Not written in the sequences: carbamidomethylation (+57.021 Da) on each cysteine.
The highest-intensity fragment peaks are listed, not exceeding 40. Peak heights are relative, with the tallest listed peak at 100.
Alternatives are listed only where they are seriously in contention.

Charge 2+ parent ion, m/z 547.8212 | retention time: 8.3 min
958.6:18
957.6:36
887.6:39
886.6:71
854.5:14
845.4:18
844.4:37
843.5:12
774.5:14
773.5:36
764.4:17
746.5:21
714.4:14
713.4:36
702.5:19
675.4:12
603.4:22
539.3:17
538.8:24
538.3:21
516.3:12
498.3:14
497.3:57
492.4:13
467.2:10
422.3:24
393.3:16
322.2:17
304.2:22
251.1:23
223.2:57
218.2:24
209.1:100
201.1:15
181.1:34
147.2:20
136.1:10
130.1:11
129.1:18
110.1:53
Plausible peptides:
* HALAVGQSIAK (99%)
Modified residues: none; Formula: C48H83N15O14; Calculated mass: 1093.6244 Da; Precursor error: +3.2 ppm; Explained intensity: 57%; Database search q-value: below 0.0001; Protein match: DUF726 domain-containing protein (Nmar_0962, A9A2E7); Location: 97-107; Species: Nitrosopumilus maritimus; Measured neutral mass: 1093.628 Da
Labelled peaks: 209.1 = b2+ | 886.6 = y9+ | 887.6 = y9+ 13C | 957.6 = y10+ | 773.5 = y8+ | 181.1 = a2+ | 538.8 = parent-H2O++ | 218.2 = y2+ | 304.2 = b3-H2O+ | 603.4 = y6+ | 746.5 = b8-H2O+ | 147.2 = y1+ | 702.5 = y7+ | 958.6 = y10+ 13C | 129.1 = y1-H2O+ | 322.2 = b3+ | 764.4 = b8+ | 393.3 = b4+ | 201.1 = y2-NH3+ | 774.5 = y8+ 13C | 492.4 = b5+

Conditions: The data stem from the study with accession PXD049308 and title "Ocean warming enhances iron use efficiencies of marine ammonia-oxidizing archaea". Sample from Nitrosopumilus maritimus SCM1. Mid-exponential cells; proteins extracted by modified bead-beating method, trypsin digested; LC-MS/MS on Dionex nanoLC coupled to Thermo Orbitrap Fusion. Conditions of this sample: strain: SCM1; material: whole cells; medium: trace metal clean medium with 1 mM ammonia. Protease for the digest: trypsin. Instrument for these spectra: Orbitrap Fusion. Expect fragment mass errors of up to 0.5 m/z.